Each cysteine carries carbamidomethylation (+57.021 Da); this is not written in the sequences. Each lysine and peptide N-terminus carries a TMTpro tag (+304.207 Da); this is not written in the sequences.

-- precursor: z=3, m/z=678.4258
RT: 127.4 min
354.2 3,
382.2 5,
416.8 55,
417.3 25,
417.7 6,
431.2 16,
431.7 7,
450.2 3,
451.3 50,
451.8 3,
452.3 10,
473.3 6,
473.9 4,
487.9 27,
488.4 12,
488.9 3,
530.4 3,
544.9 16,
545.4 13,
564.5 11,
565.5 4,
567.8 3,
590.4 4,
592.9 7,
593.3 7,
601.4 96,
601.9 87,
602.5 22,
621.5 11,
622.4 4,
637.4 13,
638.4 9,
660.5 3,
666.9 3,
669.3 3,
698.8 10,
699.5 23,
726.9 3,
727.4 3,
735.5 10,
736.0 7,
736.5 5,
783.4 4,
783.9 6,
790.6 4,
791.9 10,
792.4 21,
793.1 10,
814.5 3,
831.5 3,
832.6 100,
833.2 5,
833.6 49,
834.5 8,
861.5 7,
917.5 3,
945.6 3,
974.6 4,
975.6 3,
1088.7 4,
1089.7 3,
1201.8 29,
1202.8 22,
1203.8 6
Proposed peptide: TLASLALNLPGGGLK, probability 99%
Formula: C80[13C]14H163N19[15N]4O25
Share of listed intensity explained: 54%
Backbone bonds with an ion: 10 of 14
Protein's organism: Homo sapiens
Precursor neutral mass: 2032.256 Da
Order taken from the database: T1-A3, S4-L5
Peaks accounted for: 416.8 = y6 2+; 451.3 = y1; 473.3 = y7 2+; 487.9 = b7 2+; 530.4 = y8 2+; 544.9 = b8 2+; 564.5 = y2; 565.5 = y2 13C; 590.4 = b3; 601.4 = b9 2+; 621.5 = y3; 660.5 = y4-H2O; 735.5 = y5; 790.6 = b5; 792.4 = b14 2+; 832.6 = y6; 861.5 = b6; 945.6 = y7; 974.6 = b7; 975.6 = b7 13C; 1088.7 = b8; 1089.7 = b8 13C; 1201.8 = b9; 1202.8 = b9 13C

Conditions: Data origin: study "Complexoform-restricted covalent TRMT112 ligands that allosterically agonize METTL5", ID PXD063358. Sample species: Homo sapiens. Conditions of this sample: strain: Ramos; material: cells; extract: streptavidin enrichment of probe-labelled proteins (protein-directed ABPP); method: TMT multiplex, MS3, Orbitrap; multiplexed conditions: DMSO or competitors FWG-1A, FWG-1B, FWG-2A, FWG-2B (50 µM, 3 h) followed by alkyne probes FWG-3A, FWG-3B, FWG-4A, FWG-4B (10 µM, 1 h); fraction: 01. Digestion enzyme: trypsin. Fragmented using CID. Expect fragment mass errors of up to 0.5 m/z.